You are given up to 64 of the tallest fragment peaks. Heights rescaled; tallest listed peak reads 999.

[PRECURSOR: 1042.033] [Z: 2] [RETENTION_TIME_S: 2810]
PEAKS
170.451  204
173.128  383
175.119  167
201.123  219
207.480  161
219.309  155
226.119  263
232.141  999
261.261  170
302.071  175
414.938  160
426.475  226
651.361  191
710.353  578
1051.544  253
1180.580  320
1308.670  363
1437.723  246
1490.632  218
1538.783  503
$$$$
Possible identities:
1) SLTDKTEKELLDSYIDGR (secure)
PTMs: none
Molecular formula: C89H147N23O34
Theoretical neutral mass: 2082.0481 Da
Matched intensity: 68%
Cleavages seen: 9 of 17
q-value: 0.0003
Source protein: Prothrombin (F2, P18292)
Measured neutral mass: 2082.051 Da
Peaks accounted for: 173.128: a2, 175.119: y1, 201.123: b2, 232.141: y2, 710.353: y6, 1051.544: y9, 1180.580: y10, 1308.670: y11, 1437.723: y12, 1538.783: y13

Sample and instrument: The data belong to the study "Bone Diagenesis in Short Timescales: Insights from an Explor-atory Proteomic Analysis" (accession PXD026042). Taxon: Rattus rattus. Recorded for this sample: material: limb bone; extract: acid-insoluble guanidine hydrochloride extract. Protease for the digest: trypsin. The measurements were made on Q Exactive HF.